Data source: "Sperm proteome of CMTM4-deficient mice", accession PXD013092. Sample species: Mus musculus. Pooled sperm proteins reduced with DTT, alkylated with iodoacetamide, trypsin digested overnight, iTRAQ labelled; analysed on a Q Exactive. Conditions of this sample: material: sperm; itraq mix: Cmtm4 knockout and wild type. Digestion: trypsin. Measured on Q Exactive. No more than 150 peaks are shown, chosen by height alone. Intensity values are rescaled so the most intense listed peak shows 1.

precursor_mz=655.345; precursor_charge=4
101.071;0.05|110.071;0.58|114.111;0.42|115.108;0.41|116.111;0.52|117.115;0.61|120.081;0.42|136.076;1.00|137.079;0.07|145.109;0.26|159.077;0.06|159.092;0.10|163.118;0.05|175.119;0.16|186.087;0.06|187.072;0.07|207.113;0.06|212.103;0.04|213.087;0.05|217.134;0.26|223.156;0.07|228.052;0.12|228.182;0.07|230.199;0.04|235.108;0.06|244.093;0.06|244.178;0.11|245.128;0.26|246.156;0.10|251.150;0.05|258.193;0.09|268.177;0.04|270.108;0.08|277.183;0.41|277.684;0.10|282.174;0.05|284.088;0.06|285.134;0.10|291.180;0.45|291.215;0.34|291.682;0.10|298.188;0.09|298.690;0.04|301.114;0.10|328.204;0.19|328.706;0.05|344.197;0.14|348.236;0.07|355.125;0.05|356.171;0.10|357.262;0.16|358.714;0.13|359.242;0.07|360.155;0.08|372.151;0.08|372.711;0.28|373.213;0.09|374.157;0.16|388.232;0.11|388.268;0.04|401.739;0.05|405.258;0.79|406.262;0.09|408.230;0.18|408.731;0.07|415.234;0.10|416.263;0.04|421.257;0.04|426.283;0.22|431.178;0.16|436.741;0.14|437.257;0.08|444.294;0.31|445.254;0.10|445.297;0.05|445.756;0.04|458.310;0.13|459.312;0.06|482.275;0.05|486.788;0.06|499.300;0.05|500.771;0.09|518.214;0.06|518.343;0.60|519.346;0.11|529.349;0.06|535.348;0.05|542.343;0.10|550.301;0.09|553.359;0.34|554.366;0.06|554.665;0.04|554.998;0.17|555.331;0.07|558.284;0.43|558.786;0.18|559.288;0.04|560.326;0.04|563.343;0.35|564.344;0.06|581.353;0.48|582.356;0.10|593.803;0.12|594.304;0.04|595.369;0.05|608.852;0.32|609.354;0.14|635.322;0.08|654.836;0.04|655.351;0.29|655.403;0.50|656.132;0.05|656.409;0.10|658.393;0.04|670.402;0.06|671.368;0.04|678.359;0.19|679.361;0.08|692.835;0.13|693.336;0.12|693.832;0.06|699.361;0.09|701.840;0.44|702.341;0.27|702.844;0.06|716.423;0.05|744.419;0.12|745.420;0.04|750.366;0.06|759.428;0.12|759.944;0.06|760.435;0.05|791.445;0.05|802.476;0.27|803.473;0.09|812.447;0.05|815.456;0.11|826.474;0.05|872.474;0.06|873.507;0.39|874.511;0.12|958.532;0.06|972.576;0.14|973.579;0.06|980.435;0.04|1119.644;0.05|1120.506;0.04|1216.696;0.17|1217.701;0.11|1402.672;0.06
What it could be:
1. [iTRAQ4plex]-VISHYAGQDATDPFVAFHINK[iTRAQ4plex] - 99%
Modified residues: an iTRAQ 4-plex tag on the N-terminus and an iTRAQ 4-plex tag on K21
Formula: C115[13C]6H180N30[15N]2O33
Calculated mass: 2617.3533 Da
Intensity explained: 76%
Cleavages seen: 19 of 20
Protein match: Acyl-CoA (8-3)-desaturase (Fads1, Q920L1)
Position in protein: 61-81
Species: Mus musculus
Neutral mass: 2617.351 Da
Order taken from the database: T11-D12
Peak labels: immonium Q = 101.071 | immonium H = 110.071 | reporter = 114.111 | reporter = 115.108 | reporter = 116.111 | reporter = 117.115 | immonium F = 120.081 | immonium Y = 136.076 | immonium Y iso1 = 137.079 | cleaved tag = 145.109 | internal DA-CO = 159.077 | internal GQ = 186.087 | internal DA = 187.072 | internal YA-CO = 207.113 | internal DP = 213.087 | internal PF-CO = 217.134 | internal HI-CO = 223.156 | internal YA = 235.108 | internal QD = 244.093 | b1 = 244.178 | internal PF = 245.128 | internal HI = 251.150 | b4-H2O²⁺ = 282.174 | internal FH = 285.134 | b4²⁺ = 291.180 | y1 = 291.215 | b4²⁺ iso1 = 291.682 | internal GQD = 301.114 | y4²⁺ = 328.204 | y4²⁺ iso1 = 328.706 | internal PFV = 344.197 | internal AFH = 356.171 | b2 = 357.262 | internal DPF = 360.155 | internal AGQD = 372.151 | b5²⁺ = 372.711 | b5²⁺ iso1 = 373.213 | y2-NH3 = 388.232 | y5²⁺ = 401.739 | y2 = 405.258 | y2 iso1 = 406.262 | b6²⁺ = 408.230 | b6²⁺ iso1 = 408.731 | internal PFVA = 415.234 | b3-H2O = 426.283 | b7²⁺ = 436.741 | y6²⁺ = 437.257 | b3 = 444.294 | b3 iso1 = 445.297 | y7²⁺ = 486.788 | b8²⁺ = 500.771 | y3 = 518.343 | y3 iso1 = 519.346 | a4 = 553.359 | a4 iso1 = 554.366 | b9²⁺ = 558.284 | b9²⁺ iso1 = 558.786 | b9²⁺ iso2 = 559.288 | y8²⁺ = 560.326 | b4-H2O = 563.343 | b4-H2O iso1 = 564.344 | b4 = 581.353 | b4 iso1 = 582.356 | b10²⁺ = 593.803 | b10²⁺ iso1 = 594.304 | y9²⁺ = 608.852 | y9²⁺ iso1 = 609.354 | b11-H2O²⁺ = 635.322 | b12-H2O²⁺ = 692.835 | b12-H2O²⁺ iso1 = 693.336 | b12-H2O²⁺ iso2 = 693.832 | internal PFVAFH = 699.361 | b12²⁺ = 701.840 | b12²⁺ iso1 = 702.341 | b12²⁺ iso2 = 702.844 | a5 = 716.423 | b5 = 744.419 | b5 iso1 = 745.420 | b13²⁺ = 750.366 | y5 = 802.476 | y5 iso1 = 803.473 | b6 = 815.456 | b7 = 872.474 | y6 = 873.507 | y6 iso1 = 874.511 | y7 = 972.576 | y7 iso1 = 973.579 | y8 = 1119.644 | y9 = 1216.696 | y9 iso1 = 1217.701 | b12 = 1402.672